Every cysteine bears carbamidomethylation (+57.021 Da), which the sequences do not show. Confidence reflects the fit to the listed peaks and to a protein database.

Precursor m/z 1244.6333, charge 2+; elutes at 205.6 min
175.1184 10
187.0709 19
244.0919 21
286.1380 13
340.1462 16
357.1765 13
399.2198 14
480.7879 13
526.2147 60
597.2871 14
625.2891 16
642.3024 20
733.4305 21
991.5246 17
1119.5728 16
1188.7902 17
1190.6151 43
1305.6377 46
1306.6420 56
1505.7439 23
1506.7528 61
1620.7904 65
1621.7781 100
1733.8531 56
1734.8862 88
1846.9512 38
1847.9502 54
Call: QDIGEVLIDSIDAQEEALNFIR (almost certain)
Calculated mass: 2487.2493 Da
Error: +1.1 ppm
Backbone bonds with an ion: 12 of 21
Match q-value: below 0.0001
Organism: Pseudomonas aeruginosa
Observed mass: 2487.252 Da
Order taken from the database: Q1-D2, G4-V6, S10-I11, A17-I21
Annotated peaks: 175.12 (y1); 733.43 (y6); 991.52 (y8); 1119.57 (y9); 1190.62 (y10); 1305.64 (y11); 1505.74 (y13); 1620.79 (y14); 1733.85 (y15); 1846.95 (y16); 244.09 (b2); 357.18 (b3); 642.30 (b6); 340.15 (b3-NH3); 526.21 (b5-NH3); 625.29 (b6-NH3); 187.07 (int. GE); 286.14 (int. DIG); 399.22 (int. IGEV); 1306.64 (y11 iso1); 1847.95 (y16 iso1)

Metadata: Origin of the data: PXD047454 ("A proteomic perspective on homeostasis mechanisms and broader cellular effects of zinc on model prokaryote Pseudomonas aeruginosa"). The analysed material came from Pseudomonas aeruginosa PAO1. The sample: material: cells; medium: M9 minimal medium; time: 16 h (mid-log phase). Enzyme used for proteolysis: trypsin. Mass spectrometer: Q Exactive.